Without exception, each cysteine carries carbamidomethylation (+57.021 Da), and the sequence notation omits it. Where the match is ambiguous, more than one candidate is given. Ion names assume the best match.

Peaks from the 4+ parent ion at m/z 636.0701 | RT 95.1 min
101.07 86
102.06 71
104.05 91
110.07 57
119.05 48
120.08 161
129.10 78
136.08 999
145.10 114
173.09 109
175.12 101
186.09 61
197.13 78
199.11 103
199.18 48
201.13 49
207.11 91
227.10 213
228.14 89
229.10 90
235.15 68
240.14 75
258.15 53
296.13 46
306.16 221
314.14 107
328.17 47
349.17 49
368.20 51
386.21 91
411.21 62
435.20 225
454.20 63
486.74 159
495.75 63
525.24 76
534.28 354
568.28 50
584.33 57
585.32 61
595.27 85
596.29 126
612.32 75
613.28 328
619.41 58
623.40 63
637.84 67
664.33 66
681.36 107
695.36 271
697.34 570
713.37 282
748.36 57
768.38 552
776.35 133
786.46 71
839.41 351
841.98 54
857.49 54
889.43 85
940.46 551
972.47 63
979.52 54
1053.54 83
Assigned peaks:
175.12	y1
306.16	y2
435.20	y3
534.28	y4
697.34	y5
349.17	y5^2+
768.38	y6
839.41	y7
940.46	y8
1053.54	y9
258.15	b2
386.21	b3
713.37	b6
411.21	y7-18^2+
240.14	b2-18
368.20	b3-18
596.29	b5-18
695.36	b6-18
102.06	a1
145.10	int(TA-28)
173.09	int(TA)
197.13	int(VP)
199.11	int(PE-28)
201.13	int(SL)
227.10	int(PE)
229.10	int(PM)
296.13	int(PES-18)
314.14	int(PES)
328.17	int(PMV)
613.28	int(PESLAD)
101.07	immonium Q
104.05	immonium M
136.08	immonium Y
Hits:
- EKQPMVPESLADYITAAYVEMR	0.99
Matched intensity: 74%
Source protein: DNA replication licensing factor MCM7 (MCM7, P33993)
Position in protein: 568-589

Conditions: Source organism: Homo sapiens. The sample: extract: whole proteome; method: triplex SILAC (light/medium/heavy), basic reversed-phase fractionation, Q Exactive; silac mix: light DMSO, medium lenalidomide 1 uM, heavy lenalidomide 10 uM; fraction: 19. Protease: trypsin. Peptide fragmentation: HCD.